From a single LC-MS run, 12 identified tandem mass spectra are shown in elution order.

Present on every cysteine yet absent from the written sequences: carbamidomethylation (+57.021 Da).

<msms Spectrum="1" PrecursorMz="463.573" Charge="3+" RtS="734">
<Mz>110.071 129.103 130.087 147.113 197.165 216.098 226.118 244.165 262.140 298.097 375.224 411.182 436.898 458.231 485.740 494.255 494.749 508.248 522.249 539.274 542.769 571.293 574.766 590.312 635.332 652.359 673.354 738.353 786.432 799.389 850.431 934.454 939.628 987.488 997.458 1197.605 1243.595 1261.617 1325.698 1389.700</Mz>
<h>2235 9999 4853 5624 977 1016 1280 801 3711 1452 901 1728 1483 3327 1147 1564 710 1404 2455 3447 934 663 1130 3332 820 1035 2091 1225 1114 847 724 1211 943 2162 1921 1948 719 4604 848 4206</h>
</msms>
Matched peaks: y1 +K (147.113); y2 +D (262.140); y3 +I (375.224); y5 +TN (590.312); y7 +LM(ox) (850.431); y8 +H (987.488); y8²⁺ (494.255); b4 (539.274); b5 +L (652.359); b6 +M(ox) (799.389); y1-H2O (129.103); y1-NH3 (130.087); y6-CH4SO (673.354); y7-CH4SO (786.432); y8-NH3²⁺ (485.740); y10-NH3 (1243.595); b4-NH3 (522.249); b5-NH3 (635.332); b8-NH3 (997.458); internal TN (216.098); internal CH (298.097); internal LCH (411.182); H immonium (110.071)
Top hit: KLCHLM(ox)TNIDK
Chance of being right: 99%

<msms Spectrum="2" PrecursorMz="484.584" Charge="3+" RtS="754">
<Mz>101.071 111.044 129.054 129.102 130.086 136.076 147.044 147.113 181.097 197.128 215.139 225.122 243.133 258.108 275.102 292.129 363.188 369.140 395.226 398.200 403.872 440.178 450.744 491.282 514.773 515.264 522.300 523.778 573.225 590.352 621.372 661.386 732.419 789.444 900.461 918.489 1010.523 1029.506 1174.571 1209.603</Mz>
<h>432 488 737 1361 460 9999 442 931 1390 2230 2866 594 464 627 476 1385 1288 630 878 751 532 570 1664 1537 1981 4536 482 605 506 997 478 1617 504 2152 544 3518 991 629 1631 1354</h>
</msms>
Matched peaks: y1 +K (147.113); y3 +SE (363.188); y4 +K (491.282); y5 +V (590.352); y6 +A (661.386); y7 +A (732.419); y8 +G (789.444); y8²⁺ (395.226); y9 +E (918.489); y10²⁺ +Q (523.778); y11 +Y (1209.603); y11³⁺ (403.872); b2 +EL (243.133); y1-H2O (129.102); y1-NH3 (130.086); y9-H2O²⁺ (450.744); y10-NH3 (1029.506); y10-H2O²⁺ (514.773); y10-NH3²⁺ (515.264); b2-H2O (225.122); a2 (215.139); internal QE (258.108); internal YQ (292.129); Q immonium (101.071); Y immonium (136.076)
Top hit: ELYQEGAAVKSEK
Chance of being right: 99%

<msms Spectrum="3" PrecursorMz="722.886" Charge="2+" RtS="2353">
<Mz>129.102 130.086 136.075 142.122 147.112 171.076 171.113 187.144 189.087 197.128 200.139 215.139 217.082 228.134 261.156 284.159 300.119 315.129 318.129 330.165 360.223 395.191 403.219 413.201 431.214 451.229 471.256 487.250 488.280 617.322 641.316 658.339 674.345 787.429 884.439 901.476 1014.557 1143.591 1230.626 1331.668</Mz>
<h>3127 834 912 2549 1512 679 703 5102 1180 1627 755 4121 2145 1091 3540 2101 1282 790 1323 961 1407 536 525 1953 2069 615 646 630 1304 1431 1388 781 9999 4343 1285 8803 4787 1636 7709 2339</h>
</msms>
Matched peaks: y1 +K (147.112); y2 +N (261.156); y3 +V (360.223); y4 +Q (488.280); y5 +E (617.322); y6 +G (674.345); y7 +L (787.429); y8 +N (901.476); y9 +L (1014.557); y10 +E (1143.591); y11 +S (1230.626); y12 +T (1331.668); b2 +IT (215.139); b4 +SE (431.214); b6 +LN (658.339); y1-H2O (129.102); y1-NH3 (130.086); y4-NH3 (471.256); y8-NH3 (884.439); b2-H2O (197.128); b3-H2O (284.159); b4-H2O (413.201); b6-NH3 (641.316); a2 (187.144); a4 (403.219); internal TS-H2O (171.076); internal LG (171.113); internal TS (189.087); internal LN-CO (200.139); internal SE (217.082); internal LN (228.134); internal TSE-H2O (300.119); internal GEQ (315.129); internal TSE (318.129); internal SEL (330.165)
Top hit: ITSELNLGEQVNK
Chance of being right: 99%

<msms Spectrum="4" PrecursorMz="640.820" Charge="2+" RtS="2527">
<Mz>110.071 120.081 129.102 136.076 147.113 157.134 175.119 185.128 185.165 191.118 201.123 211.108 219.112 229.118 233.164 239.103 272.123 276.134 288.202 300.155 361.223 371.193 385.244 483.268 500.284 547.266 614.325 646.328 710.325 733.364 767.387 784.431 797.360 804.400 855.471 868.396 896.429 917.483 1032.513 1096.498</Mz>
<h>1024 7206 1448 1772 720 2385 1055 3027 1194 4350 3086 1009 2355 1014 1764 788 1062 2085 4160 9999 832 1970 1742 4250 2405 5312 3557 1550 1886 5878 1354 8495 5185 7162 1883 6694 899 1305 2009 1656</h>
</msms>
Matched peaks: y1 +R (175.119); y5 (547.266); y6 +Y (710.325); y7 +S (797.360); y8 +A (868.396); y10 +DI (1096.498); b2 +IA (185.128); b3 +D (300.155); y5-CH4SO (483.268); y6-CH4SO (646.328); y7-CH4SO (733.364); y8-CH4SO (804.400); y9-CH4SO (917.483); y10-CH4SO (1032.513); a2 (157.134); internal ADIA (371.193); Y immonium (136.076)
Top hit: IADIASYPAGM(ox)R
Chance of being right: 99%

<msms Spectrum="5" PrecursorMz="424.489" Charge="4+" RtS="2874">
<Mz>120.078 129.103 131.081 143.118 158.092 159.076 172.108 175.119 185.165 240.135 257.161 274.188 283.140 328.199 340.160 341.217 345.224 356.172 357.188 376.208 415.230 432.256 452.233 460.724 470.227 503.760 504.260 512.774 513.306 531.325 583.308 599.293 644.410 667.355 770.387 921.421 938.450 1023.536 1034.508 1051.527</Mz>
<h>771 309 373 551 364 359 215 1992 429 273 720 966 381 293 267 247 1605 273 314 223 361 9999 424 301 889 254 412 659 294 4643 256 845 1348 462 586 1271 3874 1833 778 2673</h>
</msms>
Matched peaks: y1 +R (175.119); y2 +V (274.188); y3 +A (345.224); y4 +S (432.256); y5 +V (531.325); y6 +L (644.410); b5 (599.293); b9 (938.450); b10 +L (1051.527); y1-NH3 (158.092); y2-NH3 (257.161); y3-NH3 (328.199); y4-NH3 (415.230); b6-NH3²⁺ (340.160); b9-NH3 (921.421); b9-H2O²⁺ (460.724); b10-NH3 (1034.508); b13-NH3²⁺ (667.355); a10 (1023.536); internal SA-CO (131.081); internal SA (159.076); internal PGQ (283.140); internal AHF (356.172)
Top hit: DKAHFPGQGLLVSAVR
Chance of being right: 98%

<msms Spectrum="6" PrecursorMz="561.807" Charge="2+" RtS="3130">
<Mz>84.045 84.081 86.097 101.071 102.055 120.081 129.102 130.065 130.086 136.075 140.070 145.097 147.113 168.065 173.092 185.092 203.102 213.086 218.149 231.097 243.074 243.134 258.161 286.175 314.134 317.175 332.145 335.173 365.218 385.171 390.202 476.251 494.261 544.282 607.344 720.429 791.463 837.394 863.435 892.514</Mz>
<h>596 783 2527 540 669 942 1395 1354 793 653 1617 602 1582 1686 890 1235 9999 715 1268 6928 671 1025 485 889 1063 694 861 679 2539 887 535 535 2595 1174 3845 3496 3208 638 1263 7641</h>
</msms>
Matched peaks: y1 +K (147.113); y2 +A (218.149); y3 +F (365.218); y4 +E (494.261); y5 +L (607.344); y6 +L (720.429); y7 +A (791.463); y8 +T (892.514); b2 +TE (231.097); b3 +T (332.145); y1-H2O (129.102); y1-NH3 (130.086); y4-H2O (476.251); b2-H2O (213.086); b3-H2O (314.134); b4-H2O (385.171); a2 (203.102); internal TA-CO (145.097); internal TA (173.092); internal LE (243.134); internal TAL (286.175); internal LEF (390.202); E-H2O immonium (84.045); K-NH3 immonium (84.081); L/I immonium (86.097); E immonium (102.055); F immonium (120.081)
Top hit: TETALLEFAK
Chance of being right: 99%

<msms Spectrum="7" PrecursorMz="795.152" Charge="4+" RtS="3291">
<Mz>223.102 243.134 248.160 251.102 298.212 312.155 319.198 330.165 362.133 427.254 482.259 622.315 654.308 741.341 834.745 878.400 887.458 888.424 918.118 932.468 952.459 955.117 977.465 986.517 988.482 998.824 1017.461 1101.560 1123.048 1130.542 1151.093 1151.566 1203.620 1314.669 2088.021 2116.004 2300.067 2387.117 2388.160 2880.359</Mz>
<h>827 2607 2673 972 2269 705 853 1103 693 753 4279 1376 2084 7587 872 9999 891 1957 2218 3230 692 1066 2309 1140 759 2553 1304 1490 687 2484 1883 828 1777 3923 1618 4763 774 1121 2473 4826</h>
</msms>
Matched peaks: y2 +TK (248.160); y3 +A (319.198); y4 +Y (482.259); y6 +GD (654.308); y7 +S (741.341); y8 +H (878.400); y9 +V (977.465); y11 +LI (1203.620); y16²⁺ (932.468); y18 +HD (2116.004); y21 +SGK (2388.160); y25 (2880.359); b3 +AII (298.212); b4 +E (427.254); b12 (1314.669); b18 (2088.021); internal IE (243.134); internal SY (251.102); internal IES-H2O (312.155); internal IES (330.165)
Top hit: AIIESYLSGKHDYRPEDLIVHSGDYATK
Chance of being right: 99%

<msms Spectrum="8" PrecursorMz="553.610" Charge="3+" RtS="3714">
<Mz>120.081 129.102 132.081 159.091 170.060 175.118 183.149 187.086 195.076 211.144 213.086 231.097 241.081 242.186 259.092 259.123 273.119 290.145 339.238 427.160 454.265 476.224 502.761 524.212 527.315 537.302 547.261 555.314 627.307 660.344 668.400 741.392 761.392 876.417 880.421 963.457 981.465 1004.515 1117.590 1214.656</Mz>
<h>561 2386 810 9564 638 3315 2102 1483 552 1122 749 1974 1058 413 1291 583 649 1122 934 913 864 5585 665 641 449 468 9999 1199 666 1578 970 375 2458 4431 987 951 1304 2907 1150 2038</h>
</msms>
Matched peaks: y1 +R (175.118); y2 +D (290.145); y3 +W (476.224); y4 +A (547.261); y5 +L (660.344); y6 +T (761.392); y7 +D (876.417); y8 +K (1004.515); y8²⁺ (502.761); y9 +L (1117.590); y10 +P (1214.656); b2 +EE (259.092); y2-NH3 (273.119); b2-H2O (241.081); b3-H2O (427.160); b4-H2O (524.212); b7-H2O (880.421); b8-H2O (981.465); a2 (231.097); internal PL-CO (183.149); internal PL (211.144); internal LK (242.186); internal PLK (339.238); internal PLKD (454.265); internal PLKDT (555.314); internal PLKDTL (668.400); W immonium (159.091)
Top hit: EEWPLKDTLAWDR
Chance of being right: 99%

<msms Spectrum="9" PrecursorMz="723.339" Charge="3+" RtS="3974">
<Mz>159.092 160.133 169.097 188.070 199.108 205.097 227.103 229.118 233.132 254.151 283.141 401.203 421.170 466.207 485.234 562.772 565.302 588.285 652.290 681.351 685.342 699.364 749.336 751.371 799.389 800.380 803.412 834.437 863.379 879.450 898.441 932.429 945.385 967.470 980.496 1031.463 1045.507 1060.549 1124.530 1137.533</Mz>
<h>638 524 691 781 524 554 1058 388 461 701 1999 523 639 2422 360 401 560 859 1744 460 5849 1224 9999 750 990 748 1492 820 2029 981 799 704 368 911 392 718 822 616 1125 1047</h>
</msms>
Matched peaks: y3²⁺ +SM(ox)R (205.097); y4 +G (466.207); y5 +W (652.290); y6 +P (749.336); y7 +N (863.379); y9 +PA (1031.463); b12 (1137.533); y5-CH4SO (588.285); y6-CH4SO (685.342); y9-CH4SO (967.470); b6-H2O (485.234); b8-H2O (699.364); internal PA (169.097); internal PAN (283.141); internal FGTD (421.170); W immonium (159.092)
Top hit: VGTSGTTLFGTDPANPWGSM(ox)R
Chance of being right: 90%
Probable second peptide in the scan: ASESADKVSGIPEFWLSAM(ox)K, 3+, precursor 723.69. Ions: y5 (565.302); y7 (898.441); b10 (932.429); b11 (1045.507)

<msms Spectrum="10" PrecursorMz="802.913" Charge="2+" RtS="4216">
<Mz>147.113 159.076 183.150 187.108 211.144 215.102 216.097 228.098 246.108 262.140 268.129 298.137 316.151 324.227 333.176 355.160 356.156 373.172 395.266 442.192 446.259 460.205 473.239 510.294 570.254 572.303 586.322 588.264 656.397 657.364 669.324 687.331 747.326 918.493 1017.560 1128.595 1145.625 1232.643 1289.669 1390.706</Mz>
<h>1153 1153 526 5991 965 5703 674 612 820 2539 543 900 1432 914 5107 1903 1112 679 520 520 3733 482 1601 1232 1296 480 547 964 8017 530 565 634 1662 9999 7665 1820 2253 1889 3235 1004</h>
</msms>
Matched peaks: y1 +K (147.113); y2 +D (262.140); y3 +A (333.176); y4 +I (446.259); y6 +PI (656.397); y8 +DF (918.493); y9 +V (1017.560); y10 +Q (1145.625); y11 +S (1232.643); y12 +G (1289.669); b2 +DV (215.102); b3 +T (316.151); b4 +G (373.172); b5 +S (460.205); b6 +Q (588.264); b7 +V (687.331); y10-NH3 (1128.595); b3-H2O (298.137); b4-H2O (355.160); b5-H2O (442.192); b6-H2O (570.254); b7-H2O (669.324); a2 (187.108); internal TG (159.076); internal PI-CO (183.150); internal PI (211.144); internal SQ (216.097); internal TGS-H2O (228.098); internal TGS (246.108); internal PII (324.227); internal PIIA (395.266); internal DFPI (473.239); internal PIIAD (510.294)
Top hit: DVTGSQVDFPIIADK
Chance of being right: 99%

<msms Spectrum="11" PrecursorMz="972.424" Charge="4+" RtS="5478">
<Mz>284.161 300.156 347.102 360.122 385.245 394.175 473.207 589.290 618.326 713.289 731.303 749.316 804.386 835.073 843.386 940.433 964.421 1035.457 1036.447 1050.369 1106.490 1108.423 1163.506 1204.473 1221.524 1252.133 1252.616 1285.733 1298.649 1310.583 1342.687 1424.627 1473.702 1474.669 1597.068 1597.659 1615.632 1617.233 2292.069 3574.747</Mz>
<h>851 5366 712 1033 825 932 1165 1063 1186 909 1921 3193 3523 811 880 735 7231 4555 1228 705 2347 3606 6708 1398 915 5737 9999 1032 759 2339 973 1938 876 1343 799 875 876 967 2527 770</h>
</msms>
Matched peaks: y5 (618.326); y7 +GE (804.386); y8 +C (964.421); y9 +A (1035.457); y10 +A (1106.490); y11 +G (1163.506); y12 +F (1310.583); y13 +N (1424.627); b6 (589.290); b7 +C (749.316); b10 +PM(ox)D (1108.423); b11 +L (1221.524); b3-H2O (284.161); b7-H2O (731.303); internal CGE (347.102); internal PM(ox)D (360.122); internal PM(ox)DL (473.207)
Top hit: LSTADTCPM(ox)DLSSQNWEFYTVNFGAACGECTIPK
Chance of being right: 90%

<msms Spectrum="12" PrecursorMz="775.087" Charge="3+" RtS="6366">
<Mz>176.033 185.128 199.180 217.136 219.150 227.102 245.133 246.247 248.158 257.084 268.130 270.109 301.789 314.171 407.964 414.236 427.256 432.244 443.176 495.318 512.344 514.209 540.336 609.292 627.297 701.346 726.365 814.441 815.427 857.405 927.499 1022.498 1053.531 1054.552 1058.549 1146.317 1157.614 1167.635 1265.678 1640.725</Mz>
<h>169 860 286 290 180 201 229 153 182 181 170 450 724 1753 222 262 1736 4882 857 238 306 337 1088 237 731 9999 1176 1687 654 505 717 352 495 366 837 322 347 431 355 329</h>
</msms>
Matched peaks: y2 +TK (248.158); y4 +PS (432.244); y7 +PGD (701.346); y8 +L (814.441); y9 +I (927.499); y10 +M (1058.549); y11 +V (1157.614); b2 +LA (185.128); b3 +E (314.171); b4 +L (427.256); b5 +L (540.336); b10 (1053.531); b12 +LV (1265.678); y4-H2O (414.236); a5 (512.344); internal MI-CO (217.136); internal PE (227.102); internal MI (245.133); internal PGD (270.109); internal PETD (443.176); internal PETDA (514.209); internal PETDAL (627.297)
Top hit: LAELLPETDALVMILPGDPSTK
Chance of being right: 99%

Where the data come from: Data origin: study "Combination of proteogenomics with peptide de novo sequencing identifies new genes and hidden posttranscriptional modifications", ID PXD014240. Organism(s): Sordaria macrospora. Experimental condition: strain: R19027 (wild type); genotype: wild type; genome: PRJNA391581; material: mycelium; time: 7 days; medium: BMM liquid medium; method: trypsin digestion, pH 8. Proteolysis was carried out with trypsin.